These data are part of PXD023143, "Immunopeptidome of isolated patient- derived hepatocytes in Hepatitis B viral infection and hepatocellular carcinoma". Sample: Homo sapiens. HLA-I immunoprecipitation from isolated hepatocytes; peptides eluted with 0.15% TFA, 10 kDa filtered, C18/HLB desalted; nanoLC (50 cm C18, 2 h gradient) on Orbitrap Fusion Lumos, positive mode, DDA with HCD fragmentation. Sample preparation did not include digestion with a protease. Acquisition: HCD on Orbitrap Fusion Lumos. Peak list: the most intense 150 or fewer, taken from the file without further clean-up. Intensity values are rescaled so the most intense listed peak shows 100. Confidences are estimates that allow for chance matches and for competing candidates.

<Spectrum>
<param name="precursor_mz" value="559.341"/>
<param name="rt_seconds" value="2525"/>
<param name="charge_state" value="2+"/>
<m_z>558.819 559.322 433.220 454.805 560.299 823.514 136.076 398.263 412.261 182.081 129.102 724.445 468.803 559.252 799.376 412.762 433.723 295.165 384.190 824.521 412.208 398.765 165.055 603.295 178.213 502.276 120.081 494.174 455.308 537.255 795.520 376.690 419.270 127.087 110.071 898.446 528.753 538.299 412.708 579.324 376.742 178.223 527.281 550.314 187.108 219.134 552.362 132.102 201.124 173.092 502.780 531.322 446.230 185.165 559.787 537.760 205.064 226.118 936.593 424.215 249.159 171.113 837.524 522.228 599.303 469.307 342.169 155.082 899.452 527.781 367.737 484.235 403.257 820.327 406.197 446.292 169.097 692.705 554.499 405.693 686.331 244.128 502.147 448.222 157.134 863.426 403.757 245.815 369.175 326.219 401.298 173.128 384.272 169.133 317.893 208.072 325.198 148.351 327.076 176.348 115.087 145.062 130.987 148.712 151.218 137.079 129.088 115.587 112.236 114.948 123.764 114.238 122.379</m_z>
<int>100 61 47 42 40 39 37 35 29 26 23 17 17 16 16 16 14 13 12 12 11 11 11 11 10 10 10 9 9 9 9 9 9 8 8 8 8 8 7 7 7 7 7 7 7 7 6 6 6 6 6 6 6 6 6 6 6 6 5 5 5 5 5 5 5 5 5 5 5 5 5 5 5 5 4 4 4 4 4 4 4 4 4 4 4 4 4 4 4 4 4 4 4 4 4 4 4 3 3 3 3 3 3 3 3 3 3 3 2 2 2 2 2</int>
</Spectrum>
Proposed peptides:
1) APRKVTAVIY - 0.99
PTMs: none | Molecular formula: C52H88N14O13 | Theoretical neutral mass: 1116.6655 Da | Share of listed intensity explained: 23% | Bond coverage: 6 of 9 | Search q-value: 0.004 | Neutral mass: 1116.667 Da | Residues whose order the peaks leave open: A1-P2, K4-V5, T6-A7
Explained peaks: 182.081: y1, 295.165: y2, 169.097: b2, 325.198: b3, 552.362: b5, 724.445: b7, 823.514: b8, 412.261: b8^2, 936.593: b9, 468.803: b9^2, 403.257: b8-H2O^2, 795.520: a8, 384.272: int(RKV), 136.076: Y immonium, 137.079: Y immonium M+1, 403.757: b8-H2O^2 M+1, 412.762: b8^2 M+1, 469.307: b9^2 M+1, 824.521: b8 M+1